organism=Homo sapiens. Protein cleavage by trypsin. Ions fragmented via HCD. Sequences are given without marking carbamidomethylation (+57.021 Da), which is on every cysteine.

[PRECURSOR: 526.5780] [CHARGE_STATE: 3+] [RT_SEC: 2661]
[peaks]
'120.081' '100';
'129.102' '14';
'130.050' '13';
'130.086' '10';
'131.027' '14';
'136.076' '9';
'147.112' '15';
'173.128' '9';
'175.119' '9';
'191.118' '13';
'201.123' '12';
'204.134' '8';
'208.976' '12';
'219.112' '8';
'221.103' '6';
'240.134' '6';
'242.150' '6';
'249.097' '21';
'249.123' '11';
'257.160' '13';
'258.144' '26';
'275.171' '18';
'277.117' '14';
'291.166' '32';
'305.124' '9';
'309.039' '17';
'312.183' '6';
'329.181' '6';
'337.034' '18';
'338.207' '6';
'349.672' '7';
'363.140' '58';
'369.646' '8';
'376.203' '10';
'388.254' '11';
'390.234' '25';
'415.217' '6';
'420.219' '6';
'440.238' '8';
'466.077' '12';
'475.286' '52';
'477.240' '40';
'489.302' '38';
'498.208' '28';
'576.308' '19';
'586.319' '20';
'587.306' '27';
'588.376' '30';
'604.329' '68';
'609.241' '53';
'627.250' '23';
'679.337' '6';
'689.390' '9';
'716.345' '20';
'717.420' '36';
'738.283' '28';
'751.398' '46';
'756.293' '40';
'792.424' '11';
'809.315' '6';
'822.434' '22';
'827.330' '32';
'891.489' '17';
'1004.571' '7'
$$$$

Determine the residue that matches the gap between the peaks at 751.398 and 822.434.
A residue mass of 71.037, that of alanine (A), matches the observed gap of 71.036.

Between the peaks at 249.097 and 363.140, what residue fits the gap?
With a residue mass of 114.043, asparagine (N) matches the gap of 114.043.

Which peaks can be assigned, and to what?
147.112: y1 +K | 275.171: y2 +Q | 388.254: y3 +L | 475.286: y4 +S | 604.329: y5 +E | 751.398: y6 +F | 376.203: y6 2+ | 822.434: y7 +A | 249.097: b2 +(-17.03)-QH | 363.140: b3 +N | 627.250: b5 +YT | 756.293: b6 +E | 827.330: b7 +A | 129.102: y1-H2O | 130.086: y1-NH3 | 257.160: y2-H2O | 258.144: y2-NH3 | 586.319: y5-H2O | 587.306: y5-NH3 | 609.241: b5-H2O | 305.124: b5-H2O 2+ | 738.283: b6-H2O | 369.646: b6-H2O 2+ | 809.315: b7-H2O | 221.103: a2 | 173.128: internal-SL-CO | 191.118: internal-AF-CO | 201.123: internal-SL | 219.112: internal-AF | 242.150: internal-LQ | 249.123: internal-FE-CO | 277.117: internal-FE | 329.181: internal-SLQ | 120.081: F immonium | 136.076: Y immonium

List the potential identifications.
(-17.03)-QHNYTEAFESLQK (99%)

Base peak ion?
m/z 120.081: F immonium, the immonium ion of phenylalanine.